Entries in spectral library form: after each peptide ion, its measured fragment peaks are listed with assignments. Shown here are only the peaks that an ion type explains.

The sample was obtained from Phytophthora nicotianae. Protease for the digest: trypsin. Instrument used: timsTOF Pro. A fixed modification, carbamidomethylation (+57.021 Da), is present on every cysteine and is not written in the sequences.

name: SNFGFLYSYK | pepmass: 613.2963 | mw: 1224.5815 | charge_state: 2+
[310.171, 3] <y2>
[397.207, 12] <y3>
[553.244, 4] <b5>
[560.276, 27] <y4>
[649.305, 4] <b6-NH3>
[673.360, 94] <y5>
[820.427, 41] <y6>
[877.448, 100] <y7>
[1024.518, 71] <y8>
[1121.522, 3] <y9-NH3>
Confidence in the match: near certain

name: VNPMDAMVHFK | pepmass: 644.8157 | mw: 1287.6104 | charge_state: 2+
[431.246, 5] <y3>
[439.217, 1] <int. AMVH>
[529.739, 1] <y9-NH3++>
[530.312, 5] <y4>
[586.281, 2] <y10-H2O++>
[661.354, 6] <y5>
[732.389, 5] <y6>
[759.325, 2] <b7>
[830.406, 1] <y7-NH3>
[847.415, 24] <y7>
[978.454, 17] <y8>
[1057.502, 2] <y9-H2O>
[1075.508, 100] <y9>
[1172.529, 3] <y10-NH3>
[1189.560, 8] <y10>
Confidence in the match: near certain

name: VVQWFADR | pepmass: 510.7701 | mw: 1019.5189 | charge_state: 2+
[402.696, 11] <y6-H2O++>
[508.252, 19] <y4>
[643.333, 2] <b5-NH3>
[677.307, 3] <y5-NH3>
[694.332, 64] <y5>
[713.363, 2] <b6-H2O>
[805.363, 13] <y6-NH3>
[822.394, 100] <y6>
[921.464, 15] <y7>
Confidence in the match: near certain

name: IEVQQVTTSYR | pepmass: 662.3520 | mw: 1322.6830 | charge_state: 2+
[243.136, 17] <b2>
[342.205, 5] <b3>
[356.196, 3] <int. VQQ>
[408.185, 2] <y3-NH3>
[453.239, 2] <b4-NH3>
[470.260, 6] <b4>
[482.755, 2] <y8-H2O++>
[491.748, 3] <y8++>
[526.264, 10] <y4>
[532.774, 2] <y9-NH3++>
[581.291, 2] <b5-NH3>
[598.322, 8] <b5>
[627.312, 41] <y5>
[697.393, 14] <b6>
[726.379, 49] <y6>
[780.426, 3] <b7-H2O>
[798.435, 2] <b7>
[837.404, 4] <y7-NH3>
[854.436, 52] <y7>
[965.479, 5] <y8-NH3>
[982.495, 52] <y8>
[1064.526, 3] <y9-NH3>
[1081.565, 61] <y9>
[1210.613, 6] <y10>
[1323.689, 100] <parent>
Confidence in the match: near certain